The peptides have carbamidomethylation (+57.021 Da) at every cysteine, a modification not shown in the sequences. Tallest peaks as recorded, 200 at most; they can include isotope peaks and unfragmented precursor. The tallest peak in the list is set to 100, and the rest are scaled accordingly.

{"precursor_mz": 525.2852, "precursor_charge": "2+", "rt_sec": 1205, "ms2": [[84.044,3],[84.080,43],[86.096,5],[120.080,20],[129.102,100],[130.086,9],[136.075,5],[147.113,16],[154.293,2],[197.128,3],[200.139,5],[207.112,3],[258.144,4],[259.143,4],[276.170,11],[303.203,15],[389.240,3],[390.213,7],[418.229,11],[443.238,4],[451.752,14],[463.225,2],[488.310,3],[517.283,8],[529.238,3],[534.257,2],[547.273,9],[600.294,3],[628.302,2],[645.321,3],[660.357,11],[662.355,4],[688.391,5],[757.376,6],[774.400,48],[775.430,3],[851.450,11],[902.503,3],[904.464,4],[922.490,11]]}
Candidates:
1. FKNIEN[Deamidated]GVK (99%)
PTMs: deamidation on N6 | Mass error: +0.5 ppm | Bond coverage: 7 of 8 | Neutral mass: 1048.556 Da
Peak annotations: imm E-H2O (84.044) | imm K-NH3 (84.080) | imm L/I (86.096) | imm F (120.080) | y1-H2O (129.102) | y1-NH3 (130.086) | y1 (147.113) | b2-NH3 (259.143) | b2 (276.170) | y3 (303.203) | b3 (390.213) | y4 (418.229) | y8-NH3²⁺ (443.238) | y8²⁺ (451.752) | y5 (547.273) | y6 (660.357) | y7-NH3 (757.376) | y7 (774.400) | y8 (902.503)

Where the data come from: Biological source: Lathyrus oleraceus. Conditions of this sample: material: chloroplast membrane fraction; extract: sucrose gradient membrane fraction, in-gel tryptic digest. Enzymatic digestion was performed using trypsin. Measurements were performed with Orbitrap Eclipse as the instrument.